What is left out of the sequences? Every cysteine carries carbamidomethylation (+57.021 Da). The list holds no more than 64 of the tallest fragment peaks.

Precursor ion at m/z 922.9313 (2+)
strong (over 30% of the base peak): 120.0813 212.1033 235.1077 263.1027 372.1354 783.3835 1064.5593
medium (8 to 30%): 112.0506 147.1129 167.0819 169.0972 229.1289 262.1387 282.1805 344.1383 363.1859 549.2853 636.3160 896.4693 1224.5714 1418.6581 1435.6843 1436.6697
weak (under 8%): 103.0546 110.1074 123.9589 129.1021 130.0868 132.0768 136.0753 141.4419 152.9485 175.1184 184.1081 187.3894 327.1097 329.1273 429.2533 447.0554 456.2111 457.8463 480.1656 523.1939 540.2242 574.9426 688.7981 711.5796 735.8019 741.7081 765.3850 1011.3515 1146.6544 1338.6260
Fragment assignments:
147.11	y1 +K
262.14	y2 +D
363.19	y3 +T
549.29	y5 +SV
636.32	y6 +S
783.38	y7 +F
896.47	y8 +L
1064.56	y10 +PA
1338.63	y12 +NC
1435.68	y13 +P
263.10	b2 +DF
129.10	y1-H2O
130.09	y1-NH3
1418.66	y13-NH3
235.11	a2
169.10	int. PA
184.11	int. PN-CO
212.10	int. PN
282.18	int. PAL
329.13	int. CPA
540.22	int. PNCPA
120.08	immonium F
Proposed sequence: DFFPNCPALFSSVTDK (confidence 0.99)
Modified residues: only the fixed ones
Monoisotopic mass: 1843.8451 Da
Intensity explained: 73%
Bond coverage: 11 of 15
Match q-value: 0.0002
Protein match: Uncharacterized protein (TPE_2770, S5ZRC1)
Location: 105-120
Precursor neutral mass: 1843.848 Da

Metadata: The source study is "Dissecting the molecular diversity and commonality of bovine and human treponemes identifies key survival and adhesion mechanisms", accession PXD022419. Recorded for this sample: organism: Treponema pedis; material: cell pellet. Peptides were produced with trypsin as the protease. The peptides were measured on Q Exactive.